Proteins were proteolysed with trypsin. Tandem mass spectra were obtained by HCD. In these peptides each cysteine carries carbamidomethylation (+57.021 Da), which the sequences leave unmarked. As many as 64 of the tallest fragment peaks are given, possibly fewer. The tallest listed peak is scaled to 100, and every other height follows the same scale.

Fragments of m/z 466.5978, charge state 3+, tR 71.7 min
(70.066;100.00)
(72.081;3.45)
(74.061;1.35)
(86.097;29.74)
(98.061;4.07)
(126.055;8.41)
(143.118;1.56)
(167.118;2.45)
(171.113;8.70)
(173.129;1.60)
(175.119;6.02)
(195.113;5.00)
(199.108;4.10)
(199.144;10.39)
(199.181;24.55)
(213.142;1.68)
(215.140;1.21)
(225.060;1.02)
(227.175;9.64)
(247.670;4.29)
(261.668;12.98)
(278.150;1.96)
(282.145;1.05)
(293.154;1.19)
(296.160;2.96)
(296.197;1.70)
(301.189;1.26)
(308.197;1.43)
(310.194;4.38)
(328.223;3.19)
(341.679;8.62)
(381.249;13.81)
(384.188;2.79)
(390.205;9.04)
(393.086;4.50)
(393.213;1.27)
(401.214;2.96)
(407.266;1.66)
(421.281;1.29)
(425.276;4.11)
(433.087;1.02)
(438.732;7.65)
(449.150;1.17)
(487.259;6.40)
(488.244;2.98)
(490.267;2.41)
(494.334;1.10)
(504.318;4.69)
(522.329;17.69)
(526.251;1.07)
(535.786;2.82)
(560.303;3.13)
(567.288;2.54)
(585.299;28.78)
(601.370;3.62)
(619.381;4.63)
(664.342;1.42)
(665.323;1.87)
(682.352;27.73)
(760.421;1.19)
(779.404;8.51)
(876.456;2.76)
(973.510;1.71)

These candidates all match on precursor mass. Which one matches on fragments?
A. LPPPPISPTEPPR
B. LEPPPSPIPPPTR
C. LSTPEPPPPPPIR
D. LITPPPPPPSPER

D

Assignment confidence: high
Annotated peaks:
- 70.066: immonium P
- 74.061: immonium T
- 86.097: immonium L/I
- 167.118: int(PP-CO)
- 171.113: int(TP-CO)
- 175.119: y1
- 195.113: int(PP)
- 199.108: int(TP)
- 199.181: a2
- 215.140: int(IT)
- 227.175: b2
- 278.150: int(TPP-H2O)
- 282.145: int(PPS)
- 293.154: y5^2
- 296.160: int(TPP)
- 328.223: b3
- 341.679: y6^2
- 384.188: y3-NH3
- 390.205: y7^2
- 393.213: int(TPPP)
- 401.214: y3
- 407.266: b4-H2O
- 425.276: b4
- 438.732: y8^2
- 487.259: y9^2
- 488.244: y4
- 494.334: a5
- 504.318: b5-H2O
- 522.329: b5
- 535.786: y10^2
- 567.288: y5-H2O
- 585.299: y5
- 601.370: b6-H2O
- 619.381: b6
- 664.342: y6-H2O
- 665.323: y6-NH3
- 682.352: y6
- 779.404: y7
- 876.456: y8
- 973.510: y9